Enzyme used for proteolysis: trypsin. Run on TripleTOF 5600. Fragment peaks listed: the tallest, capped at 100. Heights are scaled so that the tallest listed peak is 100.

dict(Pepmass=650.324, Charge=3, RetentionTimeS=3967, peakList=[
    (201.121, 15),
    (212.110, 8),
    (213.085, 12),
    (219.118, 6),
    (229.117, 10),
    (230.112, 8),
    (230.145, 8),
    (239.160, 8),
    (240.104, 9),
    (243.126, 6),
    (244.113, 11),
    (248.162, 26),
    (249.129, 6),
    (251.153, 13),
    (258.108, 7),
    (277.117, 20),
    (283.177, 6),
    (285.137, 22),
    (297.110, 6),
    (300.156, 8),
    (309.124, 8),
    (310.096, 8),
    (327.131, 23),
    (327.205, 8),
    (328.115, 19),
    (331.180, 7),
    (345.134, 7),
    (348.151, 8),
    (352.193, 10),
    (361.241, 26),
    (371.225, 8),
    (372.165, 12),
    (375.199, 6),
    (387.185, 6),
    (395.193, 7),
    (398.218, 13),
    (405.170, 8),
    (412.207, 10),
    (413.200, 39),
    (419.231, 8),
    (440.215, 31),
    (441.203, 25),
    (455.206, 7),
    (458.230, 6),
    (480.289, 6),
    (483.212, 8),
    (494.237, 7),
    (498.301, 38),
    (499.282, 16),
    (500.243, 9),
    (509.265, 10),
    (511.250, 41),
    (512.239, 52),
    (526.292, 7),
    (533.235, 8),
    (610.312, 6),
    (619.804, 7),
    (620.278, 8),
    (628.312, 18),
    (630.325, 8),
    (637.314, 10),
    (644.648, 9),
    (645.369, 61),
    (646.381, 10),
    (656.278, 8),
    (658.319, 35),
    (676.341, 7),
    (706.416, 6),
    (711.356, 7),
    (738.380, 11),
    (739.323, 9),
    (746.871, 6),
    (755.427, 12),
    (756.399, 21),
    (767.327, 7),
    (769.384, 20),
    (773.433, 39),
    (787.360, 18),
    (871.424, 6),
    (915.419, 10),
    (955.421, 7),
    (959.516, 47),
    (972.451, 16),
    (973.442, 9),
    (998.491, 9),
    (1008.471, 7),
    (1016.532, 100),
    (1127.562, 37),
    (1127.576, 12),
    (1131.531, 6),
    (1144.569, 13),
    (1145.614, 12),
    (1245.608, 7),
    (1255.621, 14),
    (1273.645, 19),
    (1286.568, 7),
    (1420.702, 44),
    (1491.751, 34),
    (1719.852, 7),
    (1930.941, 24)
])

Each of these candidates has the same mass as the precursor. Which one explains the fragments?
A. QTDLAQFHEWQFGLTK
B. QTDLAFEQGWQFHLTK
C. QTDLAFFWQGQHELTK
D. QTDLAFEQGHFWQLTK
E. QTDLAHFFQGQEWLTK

QTDLAFEQGWQFHLTK, labeled B.

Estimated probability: 0.99
Fragment annotation: y2 248.16, y3 361.24, y4 498.30, y5 645.37, y6 773.43, y7 959.52, y8 1016.53, y9 1144.57, y10 1273.65, y10++ 637.31, y11 1420.70, y12 1491.75, y14 1719.85, b2 230.11, b3 345.13, b4 458.23, b6 676.34, y2-H2O 230.15, y4-H2O 480.29, y6-H2O 755.43, y6-NH3 756.40, y9-NH3 1127.56, y10-H2O 1255.62, y10-H2O++ 628.31, b2-NH3 213.09, b3-H2O 327.13, b3-NH3 328.12, b4-H2O 440.22, b4-NH3 441.20, b5-H2O 511.25, b5-NH3 512.24, b6-H2O 658.32, b7-H2O 787.36, b8-H2O 915.42, b9-H2O 972.45, b9-NH3 973.44, b11-H2O 1286.57, prec-NH3+++ 644.65, internal DL-CO 201.12, internal DL 229.12, internal EQ 258.11, internal FE 277.12, internal FH 285.14, internal DLA 300.16, internal QGW 372.17, internal FHL 398.22